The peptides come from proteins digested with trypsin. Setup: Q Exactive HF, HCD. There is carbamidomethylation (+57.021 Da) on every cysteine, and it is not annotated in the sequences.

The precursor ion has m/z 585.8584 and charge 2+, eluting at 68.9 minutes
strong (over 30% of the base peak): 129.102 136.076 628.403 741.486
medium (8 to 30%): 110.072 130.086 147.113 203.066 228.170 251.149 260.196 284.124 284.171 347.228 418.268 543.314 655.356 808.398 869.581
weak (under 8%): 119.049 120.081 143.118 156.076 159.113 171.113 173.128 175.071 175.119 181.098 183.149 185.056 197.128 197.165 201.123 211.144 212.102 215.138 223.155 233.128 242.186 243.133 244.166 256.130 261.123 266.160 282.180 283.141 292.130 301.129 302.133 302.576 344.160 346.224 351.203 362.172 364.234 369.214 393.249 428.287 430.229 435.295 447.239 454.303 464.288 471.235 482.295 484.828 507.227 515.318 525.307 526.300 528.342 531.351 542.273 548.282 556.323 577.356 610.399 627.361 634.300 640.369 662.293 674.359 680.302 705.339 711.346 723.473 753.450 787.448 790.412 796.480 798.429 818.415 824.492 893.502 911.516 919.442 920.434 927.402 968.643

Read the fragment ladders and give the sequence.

Given a precursor m/z of 585.8584 and a charge of 2+, the neutral mass equals 1169.702 Da.

y ions read from the C-terminal end; the starting point is water plus a proton (19.018):
y1 147.113: +128.095 = K
y2 260.196: +113.083 = L/I
y3 347.228: +87.032 = S
y4 418.268: +71.040 = A
y5 531.351: +113.083 = L/I
y6 628.403: +97.052 = P
y7 741.486: +113.083 = L/I
y8 869.581: +128.095 = K
y9 968.643: +99.062 = V
From the last y ion to the whole peptide (MH+): 202.07 = a gap that could be A + M, or D + S

b ions in order from the N-terminus, measured from a proton (1.007):
b2 203.066: +202.059 = a gap that could be A + M, or D + S
b3 302.133: +99.067 = V
b4 430.229: +128.096 = K
b5 543.314: +113.085 = L/I
b6 640.369: +97.055 = P
b7 753.450: +113.081 = L/I
b8 824.492: +71.042 = A
b9 911.516: +87.024 = S
MH+ - H2O - last b ion: 241.18 = a gap that could be K + L/I

The steps fix (202.059 Da)VKLPLASLK, where a mass stands for residues that they leave open. Each L may be isoleucine.

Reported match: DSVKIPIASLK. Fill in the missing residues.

202.059 Da is DS, whose residues add up to 202.059.
The whole peptide comes to 1169.702 Da, against 1169.702 measured.

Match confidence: 0.99
Identified fragments: y1-H2O = 129.102, y1-NH3 = 130.086, y1 = 147.113, SL-CO internal = 173.128, a2 = 175.071, IP-CO internal = 183.149, b2-H2O = 185.056, SL internal = 201.123, b2 = 203.066, IP internal = 211.144, VK internal = 228.170, y2-H2O = 242.186, y2 = 260.196, PIA internal = 282.180, b3-H2O = 284.124, b3 = 302.133, y3 = 347.228, PIAS internal = 369.214, y4 = 418.268, SVKI internal = 428.287, b4 = 430.229, y8^2+ = 435.295, PIASL internal = 482.295, y9^2+ = 484.828, a5 = 515.318, b5-H2O = 525.307, y10^2+ = 528.342, y5 = 531.351, b5 = 543.314, y6-H2O = 610.399, y6 = 628.403, b6 = 640.369, y7-H2O = 723.473, y7 = 741.486, b7 = 753.450, b8 = 824.492, y8 = 869.581, b9-H2O = 893.502, b9 = 911.516, y9 = 968.643